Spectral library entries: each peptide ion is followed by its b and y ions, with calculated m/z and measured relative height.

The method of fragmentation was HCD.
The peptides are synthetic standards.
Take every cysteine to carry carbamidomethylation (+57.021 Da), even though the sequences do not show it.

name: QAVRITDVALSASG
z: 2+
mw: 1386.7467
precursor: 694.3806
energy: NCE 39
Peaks
> MZ=163.0713|INT=3601 [y2]
> MZ=200.1030|INT=500 [b2]
> MZ=234.1084|INT=400 [y3]
> MZ=299.1714|INT=300 [b3]
> MZ=392.7192|INT=1899 [b7(2+)]
> MZ=442.2534|INT=1300 [b8(2+)]
> MZ=455.2725|INT=600 [b4]
> MZ=477.7720|INT=400 [b9(2+)]
> MZ=568.3566|INT=200 [b5]
> MZ=669.4042|INT=200 [b6]
> MZ=784.4312|INT=9999 [b7]
> MZ=883.4996|INT=4099 [b8]
> MZ=954.5367|INT=6298 [b9]
> MZ=1067.6207|INT=700 [b10]
> MZ=1154.6528|INT=400 [b11]
> MZ=1225.6899|INT=200 [b12]

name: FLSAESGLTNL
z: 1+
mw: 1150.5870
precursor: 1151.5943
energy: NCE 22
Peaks
> MZ=261.1598|INT=1153 [b2]
> MZ=347.1925|INT=769 [y3]
> MZ=419.2289|INT=384 [b4]
> MZ=517.2980|INT=769 [y5]
> MZ=548.2715|INT=1538 [b5]
> MZ=604.3301|INT=5771 [y6]
> MZ=635.3035|INT=1922 [b6]
> MZ=692.3250|INT=3462 [b7]
> MZ=733.3727|INT=2307 [y7]
> MZ=804.4098|INT=1922 [y8]
> MZ=805.4091|INT=9999 [b8]
> MZ=906.4567|INT=6923 [b9]
> MZ=1020.4996|INT=4231 [b10]

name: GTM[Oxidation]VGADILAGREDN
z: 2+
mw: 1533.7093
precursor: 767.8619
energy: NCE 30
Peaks
> MZ=133.0608|INT=1200 [y1]
> MZ=159.0764|INT=600 [b2]
> MZ=248.0877|INT=500 [y2]
> MZ=306.1118|INT=5497 [b3]
> MZ=405.1802|INT=1400 [b4]
> MZ=462.2017|INT=900 [b5]
> MZ=533.2314|INT=1000 [y4]
> MZ=590.2529|INT=3999 [y5]
> MZ=648.2657|INT=900 [b7]
> MZ=661.2900|INT=4899 [y6]
> MZ=701.8352|INT=600 [b14(2+)]
> MZ=761.3498|INT=1000 [b8]
> MZ=774.3741|INT=5800 [y7]
> MZ=887.4581|INT=3200 [y8]
> MZ=1002.4850|INT=3999 [y9]
> MZ=1073.5222|INT=2700 [y10]
> MZ=1130.5437|INT=9999 [y11]
> MZ=1229.6121|INT=3899 [y12]

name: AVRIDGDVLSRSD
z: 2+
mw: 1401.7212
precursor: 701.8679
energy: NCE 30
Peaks
> MZ=134.0448|INT=400 [y1]
> MZ=171.1128|INT=1300 [b2]
> MZ=221.0768|INT=1200 [y2]
> MZ=327.2139|INT=2300 [b3]
> MZ=440.2980|INT=900 [b4]
> MZ=464.2100|INT=700 [y4]
> MZ=555.3250|INT=9999 [b5]
> MZ=577.2940|INT=1000 [y5]
> MZ=591.8331|INT=6000 [b11(2+)]
> MZ=616.8151|INT=800 [y11(2+)]
> MZ=635.3491|INT=5200 [b12(2+)]
> MZ=676.3624|INT=9101 [y6]
> MZ=727.3734|INT=9101 [b7]
> MZ=791.3893|INT=500 [y7]
> MZ=826.4418|INT=2300 [b8]
> MZ=848.4108|INT=9398 [y8]
> MZ=939.5258|INT=2400 [b9]
> MZ=963.4378|INT=2300 [y9]
> MZ=1026.5579|INT=900 [b10]
> MZ=1076.5219|INT=2300 [y10]

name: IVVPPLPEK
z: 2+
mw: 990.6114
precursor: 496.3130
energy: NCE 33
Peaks
> MZ=147.1128|INT=500 [y1]
> MZ=213.1598|INT=6801 [b2]
> MZ=312.2282|INT=400 [b3]
> MZ=340.7025|INT=3000 [y6(2+)]
> MZ=373.2082|INT=3501 [y3]
> MZ=390.2367|INT=200 [y7(2+)]
> MZ=486.2922|INT=300 [y4]
> MZ=583.3450|INT=2199 [y5]
> MZ=680.3978|INT=9999 [y6]
> MZ=779.4662|INT=2500 [y7]
> MZ=878.5346|INT=300 [y8]

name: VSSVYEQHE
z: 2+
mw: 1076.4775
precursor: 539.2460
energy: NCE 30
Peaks
> MZ=148.0604|INT=300 [y1]
> MZ=187.1077|INT=4299 [b2]
> MZ=274.1397|INT=700 [b3]
> MZ=285.1194|INT=4099 [y2]
> MZ=353.1456|INT=900 [y5(2+)]
> MZ=413.1779|INT=1400 [y3]
> MZ=542.2205|INT=2199 [y4]
> MZ=705.2839|INT=9999 [y5]
> MZ=804.3522|INT=1999 [y6]
> MZ=891.3843|INT=6401 [y7]
> MZ=978.4163|INT=5097 [y8]

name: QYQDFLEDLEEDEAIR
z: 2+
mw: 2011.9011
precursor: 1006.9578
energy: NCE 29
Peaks
> MZ=175.1190|INT=2700 [y1]
> MZ=288.2030|INT=600 [y2]
> MZ=292.1292|INT=3100 [b2]
> MZ=359.2401|INT=1800 [y3]
> MZ=420.1878|INT=1999 [b3]
> MZ=488.2827|INT=2900 [y4]
> MZ=535.2147|INT=900 [b4]
> MZ=603.3097|INT=2099 [y5]
> MZ=682.2831|INT=900 [b5]
> MZ=732.3522|INT=3401 [y6]
> MZ=795.3672|INT=800 [b6]
> MZ=861.3948|INT=5297 [y7]
> MZ=924.4098|INT=800 [b7]
> MZ=974.4789|INT=4799 [y8]
> MZ=1089.5059|INT=7499 [y9]
> MZ=1218.5485|INT=9999 [y10]
> MZ=1331.6326|INT=7402 [y11]
> MZ=1478.7009|INT=2400 [y12]
> MZ=1593.7279|INT=2400 [y13]

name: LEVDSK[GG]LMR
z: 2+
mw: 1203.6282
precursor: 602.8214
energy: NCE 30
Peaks
> MZ=175.1190|INT=1700 [y1]
> MZ=243.1339|INT=7402 [b2]
> MZ=306.1594|INT=1100 [y2]
> MZ=342.2024|INT=400 [b3]
> MZ=374.7104|INT=500 [y5(2+)]
> MZ=419.2435|INT=1000 [y3]
> MZ=432.2238|INT=600 [y6(2+)]
> MZ=457.2293|INT=200 [b4]
> MZ=481.7580|INT=1300 [y7(2+)]
> MZ=546.2793|INT=900 [y8(2+)]
> MZ=661.3814|INT=800 [y4]
> MZ=748.4134|INT=3601 [y5]
> MZ=863.4404|INT=6899 [y6]
> MZ=962.5088|INT=9999 [y7]
> MZ=1091.5514|INT=2099 [y8]

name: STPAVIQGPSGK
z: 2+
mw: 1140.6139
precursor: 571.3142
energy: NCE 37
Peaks
> MZ=147.1128|INT=500 [y1]
> MZ=189.0870|INT=1999 [b2]
> MZ=204.1343|INT=1400 [y2]
> MZ=286.1397|INT=200 [b3]
> MZ=291.1663|INT=500 [y3]
> MZ=343.6952|INT=100 [y7(2+)]
> MZ=357.1768|INT=500 [b4]
> MZ=388.2191|INT=3300 [y4]
> MZ=445.2405|INT=9999 [y5]
> MZ=456.2453|INT=100 [b5]
> MZ=477.2744|INT=3999 [y10(2+)]
> MZ=573.2991|INT=3601 [y6]
> MZ=686.3832|INT=7299 [y7]
> MZ=785.4516|INT=5898 [y8]
> MZ=856.4887|INT=4799 [y9]
> MZ=953.5414|INT=2500 [y10]

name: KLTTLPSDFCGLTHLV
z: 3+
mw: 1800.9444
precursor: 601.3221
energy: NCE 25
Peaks
> MZ=118.0863|INT=1500 [y1]
> MZ=231.1703|INT=1899 [y2]
> MZ=242.1863|INT=300 [b2]
> MZ=291.6841|INT=200 [y5(2+)]
> MZ=320.1949|INT=200 [y6(2+)]
> MZ=327.7129|INT=300 [b6(2+)]
> MZ=343.2340|INT=900 [b3]
> MZ=368.2292|INT=1200 [y3]
> MZ=371.2289|INT=200 [b7(2+)]
> MZ=400.2102|INT=3200 [y7(2+)]
> MZ=428.7424|INT=800 [b8(2+)]
> MZ=444.2816|INT=600 [b4]
> MZ=469.2769|INT=2900 [y4]
> MZ=473.7444|INT=2400 [y8(2+)]
> MZ=502.2766|INT=1200 [b9(2+)]
> MZ=531.2579|INT=300 [y9(2+)]
> MZ=557.3657|INT=6899 [b5]
> MZ=582.2919|INT=800 [b10(2+)]
> MZ=582.3610|INT=800 [y5]
> MZ=610.8026|INT=600 [b11(2+)]
> MZ=623.3002|INT=6000 [y11(2+)]
> MZ=639.3824|INT=9999 [y6]
> MZ=667.3447|INT=200 [b12(2+)]
> MZ=679.8423|INT=500 [y12(2+)]
> MZ=717.8685|INT=200 [b13(2+)]
> MZ=741.4505|INT=600 [b7]
> MZ=799.4131|INT=4699 [y7]
> MZ=842.9400|INT=1800 [b15(2+)]
> MZ=856.4775|INT=4699 [b8]
> MZ=946.4815|INT=800 [y8]
> MZ=1003.5459|INT=2500 [b9]
> MZ=1061.5084|INT=300 [y9]
> MZ=1148.5405|INT=300 [y10]
> MZ=1220.5980|INT=300 [b11]

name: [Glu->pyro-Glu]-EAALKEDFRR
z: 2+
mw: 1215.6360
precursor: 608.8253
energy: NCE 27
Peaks
> MZ=175.1190|INT=9398 [y1]
> MZ=254.1135|INT=200 [b3]
> MZ=331.2201|INT=300 [y2]
> MZ=361.6826|INT=500 [y5(2+)]
> MZ=367.1976|INT=900 [b4]
> MZ=425.7301|INT=1899 [y6(2+)]
> MZ=478.2885|INT=9999 [y3]
> MZ=482.2722|INT=1800 [y7(2+)]
> MZ=495.2926|INT=400 [b5]
> MZ=517.7907|INT=1500 [y8(2+)]
> MZ=521.7695|INT=300 [b9(2+)]
> MZ=593.3154|INT=3701 [y4]
> MZ=624.3351|INT=2700 [b6]
> MZ=722.3580|INT=1400 [y5]
> MZ=739.3621|INT=7699 [b7]
> MZ=850.4530|INT=600 [y6]
> MZ=1042.5316|INT=3999 [b9]

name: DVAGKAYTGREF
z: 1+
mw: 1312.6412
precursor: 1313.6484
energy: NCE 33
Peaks
> MZ=215.1026|INT=400 [b2]
> MZ=286.1397|INT=600 [b3]
> MZ=343.1612|INT=600 [b4]
> MZ=451.2299|INT=300 [y3]
> MZ=471.2562|INT=900 [b5]
> MZ=508.2514|INT=700 [y4]
> MZ=542.2933|INT=2800 [b6]
> MZ=609.2991|INT=700 [y5]
> MZ=705.3566|INT=1300 [b7]
> MZ=772.3624|INT=800 [y6]
> MZ=806.4043|INT=500 [b8]
> MZ=843.3995|INT=800 [y7]
> MZ=971.4945|INT=800 [y8]
> MZ=1019.5269|INT=1600 [b10]
> MZ=1028.5160|INT=600 [y9]
> MZ=1099.5531|INT=500 [y10]
> MZ=1148.5695|INT=1700 [b11]
> MZ=1198.6215|INT=9999 [y11]

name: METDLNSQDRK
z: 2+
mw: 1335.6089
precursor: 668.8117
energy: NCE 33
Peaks
> MZ=147.1128|INT=1100 [y1]
> MZ=261.0904|INT=9999 [b2]
> MZ=303.2139|INT=3999 [y2]
> MZ=362.1380|INT=1899 [b3]
> MZ=374.1908|INT=400 [y6(2+)]
> MZ=418.2408|INT=900 [y3]
> MZ=430.7329|INT=2099 [y7(2+)]
> MZ=477.1650|INT=3000 [b4]
> MZ=488.2463|INT=1200 [y8(2+)]
> MZ=538.7702|INT=7499 [y9(2+)]
> MZ=546.2994|INT=1100 [y4]
> MZ=590.2490|INT=500 [b5]
> MZ=603.2914|INT=3300 [y10(2+)]
> MZ=633.3315|INT=4599 [y5]
> MZ=704.2920|INT=500 [b6]
> MZ=747.3744|INT=8300 [y6]
> MZ=860.4584|INT=5497 [y7]
> MZ=975.4854|INT=4299 [y8]
> MZ=1076.5331|INT=9599 [y9]
> MZ=1190.5106|INT=600 [b10]
> MZ=1205.5757|INT=1800 [y10]

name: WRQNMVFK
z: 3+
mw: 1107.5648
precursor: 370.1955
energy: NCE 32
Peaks
> MZ=147.1128|INT=9999 [y1]
> MZ=197.1284|INT=300 [y3(2+)]
> MZ=293.1483|INT=300 [b4(2+)]
> MZ=294.1812|INT=8700 [y2]
> MZ=343.1877|INT=1899 [b2]
> MZ=393.2496|INT=2800 [y3]
> MZ=461.7500|INT=900 [y7(2+)]
> MZ=471.2463|INT=2700 [b3]
> MZ=524.2901|INT=400 [y4]
> MZ=585.2892|INT=5497 [b4]
> MZ=716.3297|INT=700 [b5]